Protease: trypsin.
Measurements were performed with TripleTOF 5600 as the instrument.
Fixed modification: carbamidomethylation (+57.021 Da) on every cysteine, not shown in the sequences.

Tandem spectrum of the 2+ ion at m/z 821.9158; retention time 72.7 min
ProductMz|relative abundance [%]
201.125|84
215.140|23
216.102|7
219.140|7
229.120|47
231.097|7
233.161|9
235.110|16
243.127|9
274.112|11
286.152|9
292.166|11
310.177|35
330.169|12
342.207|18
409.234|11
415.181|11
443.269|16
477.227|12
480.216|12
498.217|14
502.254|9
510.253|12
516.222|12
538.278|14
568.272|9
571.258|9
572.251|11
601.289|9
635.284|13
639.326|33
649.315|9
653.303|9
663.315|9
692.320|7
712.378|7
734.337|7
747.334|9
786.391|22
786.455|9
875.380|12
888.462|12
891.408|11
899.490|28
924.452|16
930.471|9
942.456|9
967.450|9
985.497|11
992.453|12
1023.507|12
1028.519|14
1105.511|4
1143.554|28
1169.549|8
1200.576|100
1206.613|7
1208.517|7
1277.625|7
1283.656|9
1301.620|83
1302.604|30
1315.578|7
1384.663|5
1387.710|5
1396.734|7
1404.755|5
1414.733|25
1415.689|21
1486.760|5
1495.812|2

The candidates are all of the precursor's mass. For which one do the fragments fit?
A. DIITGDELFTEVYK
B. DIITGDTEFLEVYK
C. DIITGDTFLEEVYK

Answer: A
Ion matches (b and y): 12 for A, 10 for B and 9 for C.

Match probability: 99%
Annotated peaks: y10 = 1200.576, a2 = 201.125, y11 = 1301.620, b2 = 229.120, y2 = 310.177, y5 = 639.326, y7 = 899.490, y9 = 1143.554, y12 = 1414.733, IT internal = 215.140, y6 = 786.391, b3 = 342.207, y8 = 1028.519, y4 = 538.278, y2-H2O = 292.166, GDEL internal = 415.181, TE internal = 231.097